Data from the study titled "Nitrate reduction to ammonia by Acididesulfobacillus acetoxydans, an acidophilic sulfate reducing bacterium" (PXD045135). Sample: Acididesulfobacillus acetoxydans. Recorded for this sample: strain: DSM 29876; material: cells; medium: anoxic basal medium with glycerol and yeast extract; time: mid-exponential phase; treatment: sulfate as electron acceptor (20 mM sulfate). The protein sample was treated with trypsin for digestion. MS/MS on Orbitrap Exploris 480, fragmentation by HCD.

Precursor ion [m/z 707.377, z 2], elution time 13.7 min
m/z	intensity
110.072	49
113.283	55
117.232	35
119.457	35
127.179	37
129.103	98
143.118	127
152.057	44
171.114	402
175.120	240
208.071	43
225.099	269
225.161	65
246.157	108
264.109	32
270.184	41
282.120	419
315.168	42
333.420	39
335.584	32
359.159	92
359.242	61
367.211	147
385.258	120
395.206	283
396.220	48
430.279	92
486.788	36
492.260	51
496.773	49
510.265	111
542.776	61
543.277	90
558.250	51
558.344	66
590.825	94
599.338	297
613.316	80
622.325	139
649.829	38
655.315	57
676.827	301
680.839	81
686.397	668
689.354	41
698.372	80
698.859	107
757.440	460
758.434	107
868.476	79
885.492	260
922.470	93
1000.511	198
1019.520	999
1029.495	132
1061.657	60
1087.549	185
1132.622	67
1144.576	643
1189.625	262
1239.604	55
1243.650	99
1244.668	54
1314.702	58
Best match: VAVGSDQAGAQALAR - 0.99
PTMs: none | Chemical formula: C58H100N20O21 | Calculated mass: 1412.7372 Da | Share of listed intensity explained: 47% | Bonds covered: 13 of 14 | Source protein: Phosphoribosylglycinamide formyltransferase (purN, A0A8S0WFE9) | Species: Acididesulfobacillus acetoxydans
Explained peaks: y7 686.397; y12 1144.576; y8 757.440; b2 171.114; y9 885.492; y1 175.120; y10 1000.511; y11 1087.549; y13²⁺ 622.325; a2 143.118; y2 246.157; parent-NH3²⁺ 698.859; y13 1243.650; int(VGSD) 359.159; y4 430.279; y13-H2O²⁺ 613.316; parent-H2O²⁺ 698.372; y9-NH3 868.476; y5 558.344; y3 359.242; y14 1314.702; b5-H2O 396.220; int(AVGS) 315.168; b3 270.184